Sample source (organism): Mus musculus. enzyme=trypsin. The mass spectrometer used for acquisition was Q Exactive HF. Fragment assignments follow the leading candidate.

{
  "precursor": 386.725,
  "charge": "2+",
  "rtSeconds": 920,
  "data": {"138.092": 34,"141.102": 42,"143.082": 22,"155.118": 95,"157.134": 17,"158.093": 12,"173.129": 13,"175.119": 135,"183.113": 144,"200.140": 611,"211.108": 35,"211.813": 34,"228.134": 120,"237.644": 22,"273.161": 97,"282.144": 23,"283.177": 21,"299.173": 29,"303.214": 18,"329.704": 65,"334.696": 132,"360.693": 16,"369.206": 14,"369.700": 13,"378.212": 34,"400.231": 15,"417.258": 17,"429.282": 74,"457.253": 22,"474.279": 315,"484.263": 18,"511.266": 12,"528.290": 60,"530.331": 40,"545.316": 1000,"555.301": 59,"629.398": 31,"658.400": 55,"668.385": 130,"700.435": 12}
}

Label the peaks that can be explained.
545.316: y5+ | 200.140: a2+ | 474.279: y4+ | 175.119: y1+ | 228.134: b2+ | 273.161: y5++ | 329.704: y6++ | 528.290: y5-NH3+ | 658.400: y6+ | 211.108: b2-NH3+ | 378.212: parent-NH3++ | 299.173: b3+ | 282.144: b3-NH3+ | 237.644: y4++ | 457.253: y4-NH3+ | 303.214: y2+ | 417.258: y3+ | 400.231: y3-NH3+ | 158.093: y1-NH3+

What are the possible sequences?
NLAGNKR
Conf.: 0.99
Could also be: none

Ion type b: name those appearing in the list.
b2 and b3.

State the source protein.
E3 ubiquitin-protein ligase UHRF2 (Uhrf2, Q7TMI3), residues 515 to 521.